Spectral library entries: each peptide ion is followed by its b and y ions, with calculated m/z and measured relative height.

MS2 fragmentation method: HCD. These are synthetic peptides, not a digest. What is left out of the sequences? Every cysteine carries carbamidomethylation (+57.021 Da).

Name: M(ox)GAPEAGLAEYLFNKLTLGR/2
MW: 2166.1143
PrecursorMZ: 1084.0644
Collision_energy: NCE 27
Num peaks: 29
175.119 5 y1
205.064 33 b2
232.140 14 y2
276.101 38 b3
345.224 7 y3
446.272 17 y4
502.197 9 b5
559.356 15 y5
573.234 16 b6
630.255 4 b7
687.451 7 y6
743.339 11 b8
797.951 4 y14++
801.494 8 y7
814.376 7 b9
833.470 9 y15++
943.419 6 b10
946.517 100 y17++
948.562 17 y8
982.036 13 y18++
1061.647 12 y9
1219.566 4 b12
1224.710 17 y10
1353.753 15 y11
1424.790 23 y12
1594.895 19 y14
1665.932 9 y15
1794.975 5 y16
1892.028 14 y17

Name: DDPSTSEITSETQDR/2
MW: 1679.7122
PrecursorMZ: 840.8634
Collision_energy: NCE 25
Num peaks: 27
175.119 2 y1
231.061 1 b2
290.146 3 y2
328.114 3 b3
415.146 4 b4
418.204 3 y3
516.194 3 b5
519.252 9 y4
603.226 3 b6
633.794 1 y11++
648.295 6 y5
677.310 1 y12++
725.836 100 y13++
732.268 12 b7
735.327 18 y6
783.350 2 y14++
836.374 41 y7
845.352 17 b8
946.400 7 b9
949.458 22 y8
1033.432 1 b10
1078.501 13 y9
1162.475 1 b11
1165.533 20 y10
1266.581 7 y11
1353.613 3 y12
1450.666 1 y13

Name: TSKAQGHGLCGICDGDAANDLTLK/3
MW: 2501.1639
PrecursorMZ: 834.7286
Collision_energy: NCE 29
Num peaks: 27
147.113 44 y1
189.087 16 b2
260.197 28 y2
361.245 27 y3
388.219 21 b4
474.329 30 y4
516.278 17 b5
520.751 28 b10++
549.261 60 b11++
605.803 25 b12++
685.819 33 b13++
703.398 48 y6
710.358 42 b7
743.332 39 b14++
774.436 55 y7
845.473 100 y8
864.875 17 b17++
880.464 41 b9
960.500 25 y9
1017.521 92 y10
1040.494 18 b10
1093.502 30 y21++
1097.516 30 b11
1132.548 95 y11
1210.600 55 b12
1292.579 98 y12
1462.684 23 y14

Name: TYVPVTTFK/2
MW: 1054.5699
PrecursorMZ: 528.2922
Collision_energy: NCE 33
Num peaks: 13
147.113 5 y1
265.118 78 b2
294.181 6 y2
298.176 6 y5++
346.703 17 y6++
364.187 4 b3
395.229 11 y3
396.237 3 y7++
496.277 22 y4
595.345 7 y5
692.398 100 y6
791.466 32 y7
954.529 2 y8